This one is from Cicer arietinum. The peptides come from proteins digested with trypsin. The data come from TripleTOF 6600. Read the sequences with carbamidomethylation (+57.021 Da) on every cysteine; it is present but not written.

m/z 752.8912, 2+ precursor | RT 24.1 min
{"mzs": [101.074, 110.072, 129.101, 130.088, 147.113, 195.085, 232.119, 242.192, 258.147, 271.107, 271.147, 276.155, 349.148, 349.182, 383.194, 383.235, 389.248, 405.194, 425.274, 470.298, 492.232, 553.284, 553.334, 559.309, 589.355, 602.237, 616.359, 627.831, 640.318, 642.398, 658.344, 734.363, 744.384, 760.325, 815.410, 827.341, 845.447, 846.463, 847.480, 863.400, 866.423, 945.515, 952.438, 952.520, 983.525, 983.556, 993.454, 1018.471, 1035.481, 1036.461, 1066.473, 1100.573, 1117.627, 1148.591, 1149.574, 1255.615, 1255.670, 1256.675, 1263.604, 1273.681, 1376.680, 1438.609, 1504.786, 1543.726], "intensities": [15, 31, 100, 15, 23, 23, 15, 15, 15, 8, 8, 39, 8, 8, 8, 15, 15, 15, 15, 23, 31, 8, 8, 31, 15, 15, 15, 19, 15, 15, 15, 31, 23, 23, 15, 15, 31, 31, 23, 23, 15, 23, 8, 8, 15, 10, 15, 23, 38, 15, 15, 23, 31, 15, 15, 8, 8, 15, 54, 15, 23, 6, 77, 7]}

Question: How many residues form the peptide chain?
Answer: Residue count: 13.

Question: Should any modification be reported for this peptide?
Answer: No, nothing to report.

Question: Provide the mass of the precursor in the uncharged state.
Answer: 1503.768 Da, where the mass equals 2 times (m/z − 1.00728).

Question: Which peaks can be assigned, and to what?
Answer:
mz,ion
129.101,y1-H2O
1263.604,y11
276.155,y2
1035.481,y9
492.232,y4
734.363,y6
147.113,y1
470.298,b4
744.384,parent-NH3++
863.400,y7
1018.471,y9-NH3
1100.573,b10
1376.680,y12
130.088,y1-NH3
258.147,y2-H2O
405.194,y3
1148.591,y10
553.334,b5-H2O

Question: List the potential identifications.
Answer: KLDLTAEELSEEK
Estimated probability: 99%

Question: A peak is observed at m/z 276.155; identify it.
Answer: That peak, m/z 276.155, is y2: the last 2 residues (EK), charge 1+.

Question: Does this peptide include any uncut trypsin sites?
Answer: 1: after K1.

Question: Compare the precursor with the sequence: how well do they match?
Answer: The computed m/z is 752.8907; the error is therefore +0.7 ppm.

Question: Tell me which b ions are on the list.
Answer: b4 and b10.